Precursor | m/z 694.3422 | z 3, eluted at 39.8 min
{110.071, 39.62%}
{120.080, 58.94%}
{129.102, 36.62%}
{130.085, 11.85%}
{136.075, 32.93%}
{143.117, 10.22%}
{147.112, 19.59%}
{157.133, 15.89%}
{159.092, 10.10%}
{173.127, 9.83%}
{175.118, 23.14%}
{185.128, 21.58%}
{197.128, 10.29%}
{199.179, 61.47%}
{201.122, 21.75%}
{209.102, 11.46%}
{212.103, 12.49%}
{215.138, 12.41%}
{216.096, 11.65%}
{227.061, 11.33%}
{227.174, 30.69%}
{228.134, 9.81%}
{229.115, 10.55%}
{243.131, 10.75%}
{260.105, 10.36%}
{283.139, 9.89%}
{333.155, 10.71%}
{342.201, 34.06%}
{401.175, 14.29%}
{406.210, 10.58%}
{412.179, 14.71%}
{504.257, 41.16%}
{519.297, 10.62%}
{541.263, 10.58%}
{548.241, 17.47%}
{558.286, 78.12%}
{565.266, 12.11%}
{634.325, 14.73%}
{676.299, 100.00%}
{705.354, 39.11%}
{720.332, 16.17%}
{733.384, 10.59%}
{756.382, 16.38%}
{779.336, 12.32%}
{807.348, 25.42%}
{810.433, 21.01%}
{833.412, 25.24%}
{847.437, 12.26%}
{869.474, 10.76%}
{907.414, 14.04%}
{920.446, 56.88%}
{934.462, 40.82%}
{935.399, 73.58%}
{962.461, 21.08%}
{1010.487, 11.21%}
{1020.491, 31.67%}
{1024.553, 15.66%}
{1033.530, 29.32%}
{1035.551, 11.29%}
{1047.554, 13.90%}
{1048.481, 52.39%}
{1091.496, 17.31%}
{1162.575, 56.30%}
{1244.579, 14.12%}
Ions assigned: {"immonium F": 120.080, "y1-18": 129.102, "y1-17": 130.085, "y1": 147.112, "int PNA": 283.139, "b3": 401.175, "int PNAE": 412.179, "y5-17": 541.263, "b4": 548.241, "y5": 558.286, "b5": 676.299, "y6": 705.354, "b6": 807.348, "y7": 833.412, "y8": 920.446, "b7": 935.399, "a8": 1020.491, "y9": 1033.530, "b8": 1048.481}
Proposed peptides: {"REDFQMQLLSQFPNAEK": "high, 99%"}
Mods: none; Chemical formula: C91H141N25O29S; Monoisotopic mass: 2080.0048 Da; Mass error: -0.0 ppm; Share of listed intensity explained: 46%; Species: Mus musculus; Precursor neutral mass: 2080.005 Da

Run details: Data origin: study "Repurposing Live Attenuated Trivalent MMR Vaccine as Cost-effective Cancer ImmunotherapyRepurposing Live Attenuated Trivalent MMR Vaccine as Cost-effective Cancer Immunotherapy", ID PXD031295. Source species: Mus musculus. Conditions of this sample: strain: Hepa 1-6 syngeneic tumor; material: tumor tissue, formalin-fixed paraffin-embedded. For digestion, trypsin was used. Mass spectrometer: Orbitrap Exploris 480.